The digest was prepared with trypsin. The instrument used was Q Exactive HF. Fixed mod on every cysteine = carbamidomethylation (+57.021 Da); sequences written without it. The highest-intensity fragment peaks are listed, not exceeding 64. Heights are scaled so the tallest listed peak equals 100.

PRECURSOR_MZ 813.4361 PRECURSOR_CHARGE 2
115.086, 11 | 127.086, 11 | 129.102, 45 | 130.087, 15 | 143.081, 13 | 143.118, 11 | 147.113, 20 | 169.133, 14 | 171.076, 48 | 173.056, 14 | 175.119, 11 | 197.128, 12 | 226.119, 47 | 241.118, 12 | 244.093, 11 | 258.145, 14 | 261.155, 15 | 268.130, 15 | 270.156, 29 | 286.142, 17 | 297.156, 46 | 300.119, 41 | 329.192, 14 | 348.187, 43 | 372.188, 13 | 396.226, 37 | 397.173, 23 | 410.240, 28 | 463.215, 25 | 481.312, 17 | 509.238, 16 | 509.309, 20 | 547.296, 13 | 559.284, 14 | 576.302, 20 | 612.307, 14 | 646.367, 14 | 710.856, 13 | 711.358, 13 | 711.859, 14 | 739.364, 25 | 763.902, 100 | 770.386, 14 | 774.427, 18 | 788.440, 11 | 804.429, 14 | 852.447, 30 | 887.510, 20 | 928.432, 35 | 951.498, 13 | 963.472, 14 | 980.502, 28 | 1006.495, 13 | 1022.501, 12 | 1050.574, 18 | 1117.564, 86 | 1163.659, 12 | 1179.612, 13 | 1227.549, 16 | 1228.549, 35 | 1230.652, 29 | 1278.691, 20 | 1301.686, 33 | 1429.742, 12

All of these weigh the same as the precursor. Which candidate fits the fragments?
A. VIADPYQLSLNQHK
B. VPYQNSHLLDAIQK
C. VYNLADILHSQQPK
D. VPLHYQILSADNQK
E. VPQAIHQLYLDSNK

Choice E (VPQAIHQLYLDSNK). Matched b and y ions per candidate: 2 for A, 4 for B, 2 for C, 5 for D and 23 for E.

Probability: 99%
Annotation: y1 at 147.113; y2 at 261.155; y3 at 348.187; y4 at 463.215; y5 at 576.302; y6 at 739.364; y7 at 852.447; y8 at 980.502; y9 at 1117.564; y9 2+ at 559.284; y10 at 1230.652; y11 at 1301.686; y12 at 1429.742; y13 2+ at 763.902; b2 at 197.128; b4 at 396.226; b5 at 509.309; b6 at 646.367; b7 at 774.427; b8 at 887.510; b9 at 1050.574; b10 at 1163.659; b11 at 1278.691; y1-H2O at 129.102; y1-NH3 at 130.087; y8-NH3 at 963.472; a2 at 169.133; a5 at 481.312; precursor-H2O 2+ at 804.429; int(PQ) at 226.119; int(PQA) at 297.156; int(PQAI) at 410.240; int(PQAIH) at 547.296